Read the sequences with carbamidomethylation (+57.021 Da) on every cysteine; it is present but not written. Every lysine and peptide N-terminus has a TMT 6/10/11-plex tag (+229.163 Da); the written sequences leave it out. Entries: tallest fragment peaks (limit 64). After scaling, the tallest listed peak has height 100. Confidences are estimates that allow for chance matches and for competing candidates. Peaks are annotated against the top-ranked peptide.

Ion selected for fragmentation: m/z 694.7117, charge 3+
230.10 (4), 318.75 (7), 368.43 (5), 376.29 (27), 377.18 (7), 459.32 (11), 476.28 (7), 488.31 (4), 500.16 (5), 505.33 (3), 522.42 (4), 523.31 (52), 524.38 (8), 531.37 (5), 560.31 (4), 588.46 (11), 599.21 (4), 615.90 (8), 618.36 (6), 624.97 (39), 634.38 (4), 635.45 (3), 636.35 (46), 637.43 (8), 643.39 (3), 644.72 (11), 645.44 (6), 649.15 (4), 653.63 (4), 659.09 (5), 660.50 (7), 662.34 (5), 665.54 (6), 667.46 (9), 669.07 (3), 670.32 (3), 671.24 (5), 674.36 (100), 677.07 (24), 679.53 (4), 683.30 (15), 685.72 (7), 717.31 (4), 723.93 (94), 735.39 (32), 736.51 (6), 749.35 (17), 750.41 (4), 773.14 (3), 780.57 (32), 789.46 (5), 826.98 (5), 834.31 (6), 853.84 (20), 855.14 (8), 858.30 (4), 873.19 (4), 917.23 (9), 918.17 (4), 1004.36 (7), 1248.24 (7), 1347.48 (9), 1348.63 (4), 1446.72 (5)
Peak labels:
674.36 b11(2+)
723.93 b12(2+)
523.31 y2
636.35 y3
624.97 b10(2+)
735.39 y4
780.57 b13(2+)
376.29 y1
853.84 b14(2+) or y14(2+)
749.35 b5
459.32 b7(2+)
917.23 b7
667.46 y10(2+)
1347.48 b11
637.43 y3 13C
524.38 y2 13C
615.90 b10-H2O(2+)
318.75 y3(2+)
1004.36 b8
476.28 b2
736.51 y4 13C
618.36 y3-H2O
1446.72 b12
1348.63 b11 13C
634.38 b4
717.31 y4-H2O
560.31 b9(2+)
918.17 b7 13C
750.41 b5 13C
Ranking:
1. FVGTDPASDEVVLM[Oxidation]K (0.99)
Precursor error: +0.6 ppm; Protein match: Golgi-specific brefeldin A-resistance guanine nucleotide exchange factor 1 (GBF1, Q92538); Species: Homo sapiens; Observed mass: 2081.113 Da

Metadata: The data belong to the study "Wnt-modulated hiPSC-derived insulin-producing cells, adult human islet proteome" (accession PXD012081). The origin of the sample is Homo sapiens. Conditions of this sample: run type: fraction series; material: hiPSC-derived pancreatic endocrine cells and adult pancreatic islets (mixed in TMT pool); extract: basic pH reversed-phase peptide fraction. Proteolysis: trypsin. For these measurements the instrument was Orbitrap Fusion and fragmentation was done by CID. MS2 resolution: low (0.5 m/z tolerance).